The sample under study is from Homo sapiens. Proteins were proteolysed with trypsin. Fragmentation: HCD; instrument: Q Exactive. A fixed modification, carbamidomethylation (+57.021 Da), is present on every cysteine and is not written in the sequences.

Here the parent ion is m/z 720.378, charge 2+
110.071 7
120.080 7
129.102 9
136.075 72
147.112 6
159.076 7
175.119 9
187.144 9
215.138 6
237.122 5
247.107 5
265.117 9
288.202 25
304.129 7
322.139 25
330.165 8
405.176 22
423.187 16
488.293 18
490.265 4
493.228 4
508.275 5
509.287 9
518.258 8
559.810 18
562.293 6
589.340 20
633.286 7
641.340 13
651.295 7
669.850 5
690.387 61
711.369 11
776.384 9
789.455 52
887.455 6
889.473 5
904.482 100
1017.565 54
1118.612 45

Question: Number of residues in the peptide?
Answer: Peptide length = 13 residues.

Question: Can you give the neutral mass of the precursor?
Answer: The value is 1438.741 Da, the product of (m/z − 1.00728) and 2.

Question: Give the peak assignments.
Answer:
y1 147.112
y4 488.293
y5 589.340
y6 690.387
y7 789.455
y8 904.482
y9 1017.565
y9²⁺ 509.287
y10 1118.612
y10²⁺ 559.810
y11²⁺ 641.340
y12²⁺ 669.850
b2 159.076
b3 322.139
b4 423.187
b6 651.295
y1-H2O 129.102
y8-NH3 887.455
b3-H2O 304.129
b4-H2O 405.176
b5-H2O 518.258
b6-H2O 633.286
prec-H2O²⁺ 711.369
TL-CO internal 187.144
TL internal 215.138
YT-CO internal 237.122
YT-H2O internal 247.107
YT internal 265.117
TLD internal 330.165
YTLD internal 493.228
Imm-Y 136.075

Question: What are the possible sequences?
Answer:
#1 TGYTLDVTTGQRK (high, 99%)

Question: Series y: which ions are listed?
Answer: y1, y4, y5, y6, y7, y8, y9, y10, y11 and y12.

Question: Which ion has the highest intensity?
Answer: m/z 904.482 represents y8, namely the last 8 residues (DVTTGQRK), charge 1+.

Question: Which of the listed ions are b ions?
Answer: b2, b3, b4 and b6.

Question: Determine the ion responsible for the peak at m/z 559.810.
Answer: Peak at m/z 559.810, assigned y10²⁺: the last 10 residues (TLDVTTGQRK), charge 2+.